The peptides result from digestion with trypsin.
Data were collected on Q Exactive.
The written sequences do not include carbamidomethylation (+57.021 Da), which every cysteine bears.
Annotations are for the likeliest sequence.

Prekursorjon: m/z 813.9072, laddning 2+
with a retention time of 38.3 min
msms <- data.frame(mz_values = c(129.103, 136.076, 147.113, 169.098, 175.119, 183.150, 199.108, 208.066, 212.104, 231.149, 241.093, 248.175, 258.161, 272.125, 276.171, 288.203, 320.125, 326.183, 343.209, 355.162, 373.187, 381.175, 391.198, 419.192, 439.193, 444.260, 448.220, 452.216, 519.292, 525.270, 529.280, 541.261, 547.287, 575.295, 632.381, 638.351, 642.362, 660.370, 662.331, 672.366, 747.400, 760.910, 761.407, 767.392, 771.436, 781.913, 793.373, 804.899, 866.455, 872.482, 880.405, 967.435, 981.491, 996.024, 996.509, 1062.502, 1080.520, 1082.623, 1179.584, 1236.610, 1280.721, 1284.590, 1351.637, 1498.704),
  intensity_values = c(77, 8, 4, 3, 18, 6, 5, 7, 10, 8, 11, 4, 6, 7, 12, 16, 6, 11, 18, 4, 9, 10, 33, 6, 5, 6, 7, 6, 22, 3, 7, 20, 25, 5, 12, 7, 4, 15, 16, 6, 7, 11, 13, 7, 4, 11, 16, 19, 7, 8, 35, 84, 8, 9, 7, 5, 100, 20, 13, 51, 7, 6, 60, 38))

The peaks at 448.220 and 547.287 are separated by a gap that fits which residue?
The residue matching the gap of 99.067 is valine (V), residue mass 99.068.

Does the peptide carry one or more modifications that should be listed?
No, there is none to report.

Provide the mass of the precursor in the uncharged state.
Mass (neutral) 1625.800 Da, computed as (m/z − 1.00728) × 2.

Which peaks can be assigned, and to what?
175.119 = y1, 343.209 = y3, 444.260 = y4, 575.295 = y5, 662.331 = y6, 793.373 = y7, 880.405 = y8, 967.435 = y9, 1080.520 = y10, 1179.584 = y11, 1236.610 = y12, 1351.637 = y13, 1498.704 = y14, 276.171 = b2, 391.198 = b3, 448.220 = b4, 547.287 = b5, 660.370 = b6, 747.400 = b7, 1284.590 = b12, 326.183 = y3-NH3, 1062.502 = y10-H2O, 258.161 = b2-H2O, 373.187 = b3-H2O, 529.280 = b5-H2O, 642.362 = b6-H2O, 248.175 = a2, 519.292 = a5, 632.381 = a6, 804.899 = p-H2O^2, 169.098 = int PA, 199.108 = int TP, 272.125 = int DGV, 320.125 = int FDG, 419.192 = int FDGV

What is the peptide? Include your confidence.
KFDGVLSSMSMTPAR (0.99)

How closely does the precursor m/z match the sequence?
Calculated m/z: 813.9026; error: +5.7 ppm.

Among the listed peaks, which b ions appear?
b2, b3, b4, b5, b6, b7 and b12.